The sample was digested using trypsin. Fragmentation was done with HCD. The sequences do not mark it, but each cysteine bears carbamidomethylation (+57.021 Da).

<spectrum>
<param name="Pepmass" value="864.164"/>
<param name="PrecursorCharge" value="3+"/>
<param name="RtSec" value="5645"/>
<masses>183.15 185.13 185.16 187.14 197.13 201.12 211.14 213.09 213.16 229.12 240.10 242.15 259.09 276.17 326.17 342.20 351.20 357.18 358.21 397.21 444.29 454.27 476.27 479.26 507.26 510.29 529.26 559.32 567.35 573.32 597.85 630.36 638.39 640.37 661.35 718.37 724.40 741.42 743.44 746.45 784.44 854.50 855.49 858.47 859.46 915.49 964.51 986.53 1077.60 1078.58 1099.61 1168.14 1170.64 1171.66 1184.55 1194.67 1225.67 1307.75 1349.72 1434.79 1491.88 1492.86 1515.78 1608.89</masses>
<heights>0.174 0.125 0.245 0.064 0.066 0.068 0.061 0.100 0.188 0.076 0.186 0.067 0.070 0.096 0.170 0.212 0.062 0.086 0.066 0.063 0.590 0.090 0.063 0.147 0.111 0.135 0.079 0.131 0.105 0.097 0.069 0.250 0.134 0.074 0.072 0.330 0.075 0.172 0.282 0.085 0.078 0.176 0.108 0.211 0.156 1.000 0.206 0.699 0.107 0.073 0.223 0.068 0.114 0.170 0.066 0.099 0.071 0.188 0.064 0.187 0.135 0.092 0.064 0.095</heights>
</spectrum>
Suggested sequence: IVELTNALKPDIIAIAGDLADGLVR
Probability: 0.99
Mods: none
Calculated mass: 2589.4742 Da
Matched intensity: 63%
Cleavages seen: 16 of 24
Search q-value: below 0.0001
Assignments: {"y9": 915.49, "y10": 986.53, "y4": 444.29, "y7": 743.44, "y6": 630.36, "a2": 185.16, "y11": 1099.61, "b3": 342.20, "y8": 858.47, "b2": 213.16, "b12": 1307.75, "b8": 854.50, "b7": 741.42, "internal-PDI": 326.17, "internal-PDIIA": 510.29, "b14": 1491.88, "y5": 559.32, "internal-AL": 185.13, "y12": 1170.64, "internal-PD": 213.09, "b11": 1194.67, "y16": 1608.89, "internal-LKPD": 454.27, "internal-IAGD": 357.18, "b14(2+)": 746.45, "internal-VE": 229.12, "b7-NH3": 724.40, "b11(2+)": 597.85, "internal-VE-CO": 201.12, "internal-IAG": 242.15}